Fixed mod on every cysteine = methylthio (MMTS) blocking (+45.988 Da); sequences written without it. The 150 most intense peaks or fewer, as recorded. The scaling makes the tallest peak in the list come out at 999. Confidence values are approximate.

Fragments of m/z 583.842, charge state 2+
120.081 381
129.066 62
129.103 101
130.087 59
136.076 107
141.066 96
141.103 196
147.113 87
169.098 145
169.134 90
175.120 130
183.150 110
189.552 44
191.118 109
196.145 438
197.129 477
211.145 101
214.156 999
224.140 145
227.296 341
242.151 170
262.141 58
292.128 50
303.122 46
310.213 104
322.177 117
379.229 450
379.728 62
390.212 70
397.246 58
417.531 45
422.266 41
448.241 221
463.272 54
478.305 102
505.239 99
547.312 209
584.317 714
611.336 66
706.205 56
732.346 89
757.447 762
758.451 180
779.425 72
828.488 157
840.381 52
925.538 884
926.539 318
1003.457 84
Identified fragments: y1 at 147.11, y2 at 262.14, y4 at 448.24, y5 at 547.31, y7 at 757.45, y7(2+) at 379.23, y8 at 828.49, y9 at 925.54, y9(2+) at 463.27, b2 at 242.15, y1-H2O at 129.10, y1-NH3 at 130.09, b2-H2O at 224.14, b3-NH3 at 322.18, a2 at 214.16, int(PA-CO) at 141.10, int(PA) at 169.10, int(LP-CO) at 183.15, int(LP) at 211.15, int(PIV) at 310.21, int(PIVS) at 397.25, int(PAPIV) at 478.31, y7(2+) 13C at 379.73, y7 13C at 758.45, y9 13C at 926.54
ID: QLPAPIVSVDK (confidence 99%)
Explained intensity: 61%
Bond coverage: 7 of 10
Order taken from the database: Q1-L2, P5-I6, S8-V9

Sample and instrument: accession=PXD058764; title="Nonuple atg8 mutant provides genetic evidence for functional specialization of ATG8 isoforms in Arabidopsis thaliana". The sample originates from Arabidopsis thaliana. Sample details: strain: Col-0; material: seedlings, 7-day-old; extract: streptavidin pull-down of biotinylated proteins, on-bead trypsin digest. Proteins were cut into peptides with trypsin. Note that the data were acquired on Orbitrap Exploris 480 with HCD fragmentation.